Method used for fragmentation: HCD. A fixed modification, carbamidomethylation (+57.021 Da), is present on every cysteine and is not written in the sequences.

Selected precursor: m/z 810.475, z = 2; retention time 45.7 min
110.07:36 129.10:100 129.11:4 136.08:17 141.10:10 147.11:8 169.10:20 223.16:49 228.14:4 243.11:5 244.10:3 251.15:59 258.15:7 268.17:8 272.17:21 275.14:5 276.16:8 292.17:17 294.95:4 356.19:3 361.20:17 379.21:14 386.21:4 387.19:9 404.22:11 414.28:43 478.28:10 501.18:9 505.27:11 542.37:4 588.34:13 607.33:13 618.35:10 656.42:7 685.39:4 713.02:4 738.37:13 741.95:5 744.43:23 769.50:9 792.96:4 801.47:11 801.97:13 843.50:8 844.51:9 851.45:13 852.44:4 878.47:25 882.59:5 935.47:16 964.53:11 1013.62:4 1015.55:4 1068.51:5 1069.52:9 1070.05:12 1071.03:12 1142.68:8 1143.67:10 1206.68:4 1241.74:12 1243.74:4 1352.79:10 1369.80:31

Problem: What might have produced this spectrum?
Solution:
- HLQVEMILNKPGLK: confident, 99%

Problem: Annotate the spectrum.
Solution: imm H (110.07) | y1-H2O+ (129.10) | y1+ (147.11) | a2+ (223.16) | int(QV) (228.14) | b2+ (251.15) | int(PGL) (268.17) | b3-H2O+ (361.20) | b3+ (379.21) | y4+ (414.28) | b4+ (478.28) | y5+ (542.37) | b5+ (607.33) | y6+ (656.42) | b6+ (738.37) | y13++ (741.95) | y7+ (769.50) | prec-H2O++ (801.47) | prec-NH3++ (801.97) | b7+ (851.45) | y8+ (882.59) | b8+ (964.53) | y9+ (1013.62) | y10+ (1142.68) | b10+ (1206.68) | y11+ (1241.74) | y12-NH3+ (1352.79) | y12+ (1369.80)